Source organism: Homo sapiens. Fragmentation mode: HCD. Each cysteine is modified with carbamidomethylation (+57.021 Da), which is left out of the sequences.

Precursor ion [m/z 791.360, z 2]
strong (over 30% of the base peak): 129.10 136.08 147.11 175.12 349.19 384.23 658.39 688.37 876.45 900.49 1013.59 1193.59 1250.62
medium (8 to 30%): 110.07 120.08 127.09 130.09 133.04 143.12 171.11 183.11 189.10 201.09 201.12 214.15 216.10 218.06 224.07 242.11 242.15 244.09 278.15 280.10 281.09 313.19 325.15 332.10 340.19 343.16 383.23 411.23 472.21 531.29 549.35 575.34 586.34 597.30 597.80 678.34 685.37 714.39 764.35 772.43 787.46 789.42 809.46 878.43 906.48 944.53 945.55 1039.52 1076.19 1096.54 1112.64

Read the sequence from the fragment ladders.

The 2+ precursor ion, m/z 791.360, has neutral mass 1580.705 Da.

y series, reading in from the C-terminus, initial value water plus a proton (19.018):
y1 147.11: +128.09 = K
y2 278.15: +131.04 = M
y3 349.19: +71.04 = A
y ion 688.37: +339.18 = unidentified residues
y ion 789.42: +101.05 = T
y ion 876.45: +87.03 = S
y ion 1039.52: +163.07 = Y
y ion 1096.54: +57.02 = G
y ion 1193.59: +97.05 = P
y ion 1250.62: +57.03 = G
End of the y ladder to MH+: 331.09 = unidentified residues

Reading, N- to C-terminus: [gap 331.09]GPGYST[gap 339.18]AMK (unresolved stretches are given as masses).

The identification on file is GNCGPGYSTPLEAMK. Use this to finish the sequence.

- GNC[Carbamidomethyl]: calculated 331.095, observed 331.09
- PLE: calculated 339.179, observed 339.18
Total: 1580.696 Da calculated, 1580.705 Da from the precursor.

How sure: confident, 99%
Annotated peaks: 129.10 y1-H2O, 130.09 y1-NH3, 133.04 Imm-C(cam), 136.08 Imm-Y, 147.11 y1, 278.15 y2, 332.10 b3, 340.19 int(PLE), 349.19 y3, 411.23 int(PLEA), 597.30 y11 2+, 597.80 y11 2+ M+1, 688.37 y6, 789.42 y7, 876.45 y8, 1039.52 y9, 1096.54 y10, 1193.59 y11, 1250.62 y12